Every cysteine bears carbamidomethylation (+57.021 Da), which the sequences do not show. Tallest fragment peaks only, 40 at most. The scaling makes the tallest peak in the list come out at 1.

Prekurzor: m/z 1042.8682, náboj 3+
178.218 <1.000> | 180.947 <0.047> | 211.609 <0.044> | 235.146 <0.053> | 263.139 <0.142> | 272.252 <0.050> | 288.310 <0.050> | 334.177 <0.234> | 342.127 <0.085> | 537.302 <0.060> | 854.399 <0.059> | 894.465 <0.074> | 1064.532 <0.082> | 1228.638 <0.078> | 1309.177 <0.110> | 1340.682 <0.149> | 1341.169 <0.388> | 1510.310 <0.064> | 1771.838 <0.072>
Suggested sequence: VYALPEDLVEVK[+114.0429]PKMVM[+15.9949]TVFACLMGR
How sure: very low
Not ruled out: VYALPEDLVEVKPK[+114.0429]M[+15.9949]VMTVFACLMGR (very low); VYALPEDLVEVK[+114.0429]PKM[+15.9949]VMTVFACLMGR (very low)
Positional isomers that this scan does not fully resolve.
Matched peaks, taking the likeliest candidate:
235.146,a2
263.139,b2
334.177,b3
342.127,PED internal
854.399,y7
1228.638,b11
1340.682,y22++

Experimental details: Origin (species): Homo sapiens. Conditions of this sample: strain: HEK293T; material: cells; genotype: mysterin wild type overexpression; extract: K-ε-GG ubiquitin remnant peptide enrichment. Proteins were cut into peptides with trypsin. The instrument in this experiment was Orbitrap Fusion Lumos; ions were fragmented by HCD.